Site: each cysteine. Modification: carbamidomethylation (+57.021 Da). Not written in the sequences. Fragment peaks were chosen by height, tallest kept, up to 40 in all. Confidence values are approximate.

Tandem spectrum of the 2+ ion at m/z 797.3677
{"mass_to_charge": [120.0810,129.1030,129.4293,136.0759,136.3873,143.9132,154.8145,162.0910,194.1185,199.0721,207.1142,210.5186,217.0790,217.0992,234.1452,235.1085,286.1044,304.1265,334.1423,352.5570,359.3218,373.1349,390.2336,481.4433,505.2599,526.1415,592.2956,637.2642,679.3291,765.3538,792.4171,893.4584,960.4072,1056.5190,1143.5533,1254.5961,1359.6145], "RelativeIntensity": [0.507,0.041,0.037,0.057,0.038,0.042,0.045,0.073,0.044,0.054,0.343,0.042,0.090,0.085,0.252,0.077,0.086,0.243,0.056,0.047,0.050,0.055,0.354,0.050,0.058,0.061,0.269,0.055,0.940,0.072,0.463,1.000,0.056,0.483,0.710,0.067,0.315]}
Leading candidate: FSSESYTISSN[+0.9840]GVSK
Estimated confidence: secure
Precursor error: +0.2 ppm; Explained intensity: 86%; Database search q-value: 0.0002; Protein match: Uncharacterized protein LOC113504329 (LOC113504329, A0A7E5WNR9); Measured neutral mass: 1592.721 Da; Residues the ladder does not order: F1-S2, S3-E4, G12-V13, S14-K15
Identified fragments:
F immonium: 120.0810
y1-H2O: 129.1030
Y immonium: 136.0759
a2: 207.1142
b2-H2O: 217.0992
y2: 234.1452
b2: 235.1085
b3-H2O: 304.1265
y4: 390.2336
y5: 505.2599
y6: 592.2956
y7: 679.3291
y8: 792.4171
y9: 893.4584
y10: 1056.5190
y11: 1143.5533
y12-H2O: 1254.5961
y13: 1359.6145

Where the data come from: Species in the dataset: Spodoptera frugiperda and Trichoplusia ni. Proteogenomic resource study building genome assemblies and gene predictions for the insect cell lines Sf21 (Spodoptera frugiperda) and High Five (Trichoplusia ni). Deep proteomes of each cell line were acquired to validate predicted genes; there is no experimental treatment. Sample details: strain: High Five; material: cells; extract: tryptic peptides, high pH reversed-phase prefractionated; method: MaxQuant Andromeda peak list, HCD FTMS. Digestion enzyme: trypsin. Where isotope peaks gave a fragment's charge, it was converted to its singly charged m/z.